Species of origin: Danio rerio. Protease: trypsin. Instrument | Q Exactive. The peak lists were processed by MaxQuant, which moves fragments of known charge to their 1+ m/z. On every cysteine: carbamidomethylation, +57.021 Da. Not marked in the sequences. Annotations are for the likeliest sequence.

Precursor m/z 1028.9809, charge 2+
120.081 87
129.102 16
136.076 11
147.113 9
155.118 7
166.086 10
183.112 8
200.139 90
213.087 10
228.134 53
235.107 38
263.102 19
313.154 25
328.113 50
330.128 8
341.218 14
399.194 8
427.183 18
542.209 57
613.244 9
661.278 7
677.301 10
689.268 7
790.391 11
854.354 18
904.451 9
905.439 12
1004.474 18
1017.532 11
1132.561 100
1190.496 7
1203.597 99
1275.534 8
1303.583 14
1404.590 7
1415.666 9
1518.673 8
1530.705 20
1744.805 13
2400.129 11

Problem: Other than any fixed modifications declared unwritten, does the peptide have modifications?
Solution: No modification to report.

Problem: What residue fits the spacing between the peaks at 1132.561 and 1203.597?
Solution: The two peaks differ by 71.036; this matches alanine (A), residue mass 71.037.

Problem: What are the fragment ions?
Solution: 166.086 -> y(1), 313.154 -> y(2), 854.354 -> y(7), 228.134 -> b(2), 341.218 -> b(3), 904.451 -> b(7), 1017.532 -> b(8), 1132.561 -> b(9), 1203.597 -> b(10), 1415.666 -> b(12), 1530.705 -> b(13), 1744.805 -> b(15), 200.139 -> a(2), 213.087 -> internal-PD, 235.107 -> internal-DF-CO, 263.102 -> internal-DF, 328.113 -> internal-PDD, 330.128 -> internal-DDV, 427.183 -> internal-PDDV, 542.209 -> internal-PDDVD, 120.081 -> imm. F, 136.076 -> imm. Y

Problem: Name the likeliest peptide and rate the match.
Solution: NIIEYRDLDAPDDVDFF [99%]